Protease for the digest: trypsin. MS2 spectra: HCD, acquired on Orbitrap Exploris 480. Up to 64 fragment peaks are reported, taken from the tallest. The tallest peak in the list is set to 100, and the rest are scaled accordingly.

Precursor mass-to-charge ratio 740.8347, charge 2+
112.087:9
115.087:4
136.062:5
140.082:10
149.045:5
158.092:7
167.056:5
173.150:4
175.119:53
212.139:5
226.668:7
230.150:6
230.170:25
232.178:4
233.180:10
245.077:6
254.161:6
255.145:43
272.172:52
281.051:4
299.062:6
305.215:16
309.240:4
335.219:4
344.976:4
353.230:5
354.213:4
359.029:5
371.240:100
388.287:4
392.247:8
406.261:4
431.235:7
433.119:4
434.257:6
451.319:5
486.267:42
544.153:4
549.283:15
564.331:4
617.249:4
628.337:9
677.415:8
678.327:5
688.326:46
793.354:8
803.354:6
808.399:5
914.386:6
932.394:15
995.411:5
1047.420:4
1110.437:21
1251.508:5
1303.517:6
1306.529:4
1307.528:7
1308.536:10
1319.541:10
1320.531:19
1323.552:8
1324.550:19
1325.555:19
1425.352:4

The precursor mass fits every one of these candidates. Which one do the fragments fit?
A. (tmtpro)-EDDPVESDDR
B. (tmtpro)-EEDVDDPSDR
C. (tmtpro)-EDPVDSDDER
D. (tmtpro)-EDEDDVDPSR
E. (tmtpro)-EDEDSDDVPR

Candidate E, (tmtpro)-EDEDSDDVPR. Number of matched b and y ions: 5 for A, 5 for B, 5 for C, 9 for D and 14 for E.

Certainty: very high, 99%
Ions assigned: 175.119 [y(1)]; 272.172 [y(2)]; 371.240 [y(3)]; 486.267 [y(4)]; 688.326 [y(6)]; 803.354 [y(7)]; 932.394 [y(8)]; 1047.420 [y(9)]; 434.257 [b(1)]; 549.283 [b(2)]; 678.327 [b(3)]; 793.354 [b(4)]; 995.411 [b(6)]; 1110.437 [b(7)]; 158.092 [y(1)-17]; 254.161 [y(2)-18]; 255.145 [y(2)-17]; 353.230 [y(3)-18]; 354.213 [y(3)-17]; 914.386 [y(8)-18]; 406.261 [a(1)]; 245.077 [int DE]; 433.119 [int DSDD]; 112.087 [Imm-R-17]; 305.215 [cleaved tag]